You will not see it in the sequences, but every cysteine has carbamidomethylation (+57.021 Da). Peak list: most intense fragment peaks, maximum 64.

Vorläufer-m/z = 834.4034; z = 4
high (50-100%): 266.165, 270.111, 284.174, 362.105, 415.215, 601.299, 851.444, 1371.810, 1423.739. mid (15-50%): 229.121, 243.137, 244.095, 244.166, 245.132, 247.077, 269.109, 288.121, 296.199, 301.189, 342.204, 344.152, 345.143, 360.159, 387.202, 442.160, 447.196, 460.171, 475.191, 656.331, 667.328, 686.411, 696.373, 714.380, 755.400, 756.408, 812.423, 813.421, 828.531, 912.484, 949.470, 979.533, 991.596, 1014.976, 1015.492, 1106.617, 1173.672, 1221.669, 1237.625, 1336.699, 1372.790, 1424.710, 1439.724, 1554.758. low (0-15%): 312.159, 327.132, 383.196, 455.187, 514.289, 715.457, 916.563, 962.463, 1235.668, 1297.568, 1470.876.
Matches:
#1 LIDTAGDYGTANIMDDIMSDLEKHLWMHK isolated at M+1	75%
#2 LIDTAGDYGTAN[Deamidated]IMDDIMSDLEKHLWMHK	15%
The 1 Da shift has two readings: isotope or deamidation.
Fragment ions, taking the likeliest candidate: y_2 = 284.17 | y_3 = 415.22 | y_4 = 601.30 | y_5 = 714.38 | y_6 = 851.44 | y_7 = 979.53 | y_9 = 1221.67 | y_10 = 1336.70 | y_11 = 1423.74 | y_12 = 1554.76 | y_15^2 = 949.47 | y_16^2 = 1014.98 | b_3 = 342.20 | b_5 = 514.29 | y_2-H2O = 266.17 | AGD internal = 244.10 | DTA-H2O internal = 270.11 | DTA internal = 288.12 | DDI internal = 344.15 | DTAG internal = 345.14 | IMD internal = 360.16 | MDD internal = 362.11 | DIMS internal = 447.20 | WMH internal = 455.19 | IMDD internal = 475.19 | y_16^2+i = 1015.49

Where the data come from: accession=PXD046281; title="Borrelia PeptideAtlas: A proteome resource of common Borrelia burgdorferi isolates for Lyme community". The specimen is from Borreliella burgdorferi. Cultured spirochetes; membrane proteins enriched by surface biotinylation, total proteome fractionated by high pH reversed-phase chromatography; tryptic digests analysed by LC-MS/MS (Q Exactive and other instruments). Conditions of this sample: strain: B31; time: stationary phase; method: Q Exactive.